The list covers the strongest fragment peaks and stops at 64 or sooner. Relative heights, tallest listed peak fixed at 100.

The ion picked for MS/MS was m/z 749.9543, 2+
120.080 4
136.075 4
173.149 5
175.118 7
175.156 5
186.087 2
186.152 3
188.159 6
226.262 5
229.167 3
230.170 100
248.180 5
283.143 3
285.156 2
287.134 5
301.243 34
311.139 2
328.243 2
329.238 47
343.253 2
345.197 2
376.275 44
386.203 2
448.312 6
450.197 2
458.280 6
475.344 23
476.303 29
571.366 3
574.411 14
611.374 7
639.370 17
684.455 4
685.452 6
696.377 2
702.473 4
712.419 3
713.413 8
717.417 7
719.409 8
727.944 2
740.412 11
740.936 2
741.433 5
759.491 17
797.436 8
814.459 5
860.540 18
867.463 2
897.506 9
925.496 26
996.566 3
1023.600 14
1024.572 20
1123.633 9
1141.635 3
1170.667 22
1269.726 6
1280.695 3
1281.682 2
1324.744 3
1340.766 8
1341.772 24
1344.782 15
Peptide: [TMT6plex]-VFYTGQVVK[TMT6plex]
Assignment confidence: 0.99
Lower-ranked matches: none in contention
Theoretical neutral mass: 1497.8961 Da | Precursor error: -1.4 ppm | Matched intensity: 75% | Bonds covered: 8 of 8 | Precursor neutral mass: 1497.894 Da | Residues whose order the peaks leave open: none
Identified fragments:
376.275	y1
475.344	y2
574.411	y3
702.473	y4
759.491	y5
860.540	y6
1023.600	y7
1170.667	y8
329.238	b1
476.303	b2
639.370	b3
740.412	b4
797.436	b5
925.496	b6
1024.572	b7
1123.633	b8
684.455	y4-H2O
301.243	a1
448.312	a2
611.374	a3
712.419	a4
897.506	a6
996.566	a7
186.087	int GQ
283.143	int FY-CO
285.156	int GQV
287.134	int TGQ
311.139	int FY
386.203	int TGQV
450.197	int YTGQ
120.080	imm F
136.075	imm Y
230.170	tag ion

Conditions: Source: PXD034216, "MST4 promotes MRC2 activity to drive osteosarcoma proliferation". The sample is from Homo sapiens. Experimental condition: strain: SaOS-2; material: osteosarcoma cells; tmt mix: MST4 overexpression and empty vector control, three replicates each. The proteins were cleaved with trypsin. Instrument used: Orbitrap Fusion. Fragmentation used: HCD.